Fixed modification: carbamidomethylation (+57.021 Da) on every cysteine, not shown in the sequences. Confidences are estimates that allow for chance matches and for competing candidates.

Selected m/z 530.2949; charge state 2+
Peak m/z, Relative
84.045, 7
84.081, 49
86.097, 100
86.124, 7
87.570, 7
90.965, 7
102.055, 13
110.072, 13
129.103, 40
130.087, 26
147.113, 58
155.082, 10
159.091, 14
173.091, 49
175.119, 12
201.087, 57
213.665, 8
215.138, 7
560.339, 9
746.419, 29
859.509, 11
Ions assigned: 84.05 -> Imm-E-H2O | 84.08 -> Imm-K-NH3 | 86.10 -> Imm-L/I | 102.06 -> Imm-E | 129.10 -> y1-H2O | 130.09 -> y1-NH3 | 147.11 -> y1 | 159.09 -> Imm-W | 173.09 -> a2 | 201.09 -> b2 | 560.34 -> y5 | 746.42 -> y6 | 859.51 -> y7
Candidate sequences: {"AELWKDAVK": 0.99}
Modifications: none | Elemental formula: C49H78N12O14 | Mass error: -0.8 ppm | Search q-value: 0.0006 | Precursor neutral mass: 1058.575 Da

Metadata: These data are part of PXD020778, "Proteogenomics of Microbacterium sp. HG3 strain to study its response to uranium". The biological material was derived from Microbacterium sp. Sample details: strain: HG3. For digestion, trypsin was used. Instrument = Q Exactive HF.